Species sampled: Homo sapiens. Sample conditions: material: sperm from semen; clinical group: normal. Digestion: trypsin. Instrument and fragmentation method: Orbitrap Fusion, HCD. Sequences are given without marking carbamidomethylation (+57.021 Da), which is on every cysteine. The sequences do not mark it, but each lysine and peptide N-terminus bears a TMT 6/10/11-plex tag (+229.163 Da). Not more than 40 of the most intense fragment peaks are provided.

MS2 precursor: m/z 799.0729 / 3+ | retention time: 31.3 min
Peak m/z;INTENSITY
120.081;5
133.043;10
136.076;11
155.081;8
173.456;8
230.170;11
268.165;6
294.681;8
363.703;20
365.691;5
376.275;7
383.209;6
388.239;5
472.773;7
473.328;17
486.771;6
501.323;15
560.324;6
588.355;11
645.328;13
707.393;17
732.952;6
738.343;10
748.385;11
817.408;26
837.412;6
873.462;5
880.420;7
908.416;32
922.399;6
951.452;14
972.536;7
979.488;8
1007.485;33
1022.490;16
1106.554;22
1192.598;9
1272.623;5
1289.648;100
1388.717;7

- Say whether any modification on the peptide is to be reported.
  None.

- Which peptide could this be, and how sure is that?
  SALSCCVVPGLANVEEYAAR (almost certain)

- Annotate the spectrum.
  y_12 = 1289.648, b_7 = 1007.485, b_6 = 908.416, b_8 = 1106.554, a_3 = 473.328, y_9 = 1022.490, b_3 = 501.323, y_8 = 951.452, y_12^2 = 645.328, whole tag = 230.170, b_4 = 588.355, b_5 = 748.385, Y immonium = 136.076, y_6 = 738.343, C(cam) immonium = 133.043, y_11 = 1192.598, PG internal = 155.081, a_7 = 979.488, y_13 = 1388.717, a_6 = 880.420, PGL internal = 268.165, y_7 = 837.412, y_12-NH3 = 1272.623, b_2 = 388.239

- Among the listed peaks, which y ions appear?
  y6, y7, y8, y9, y11, y12 and y13.

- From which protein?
  Kelch-like protein 10 (KLHL10, Q6JEL2), residues 565 to 584.

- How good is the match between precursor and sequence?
  Using the theoretical m/z of 799.0698, one obtains an error of +3.9 ppm.

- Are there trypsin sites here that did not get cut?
  The peptide contains none.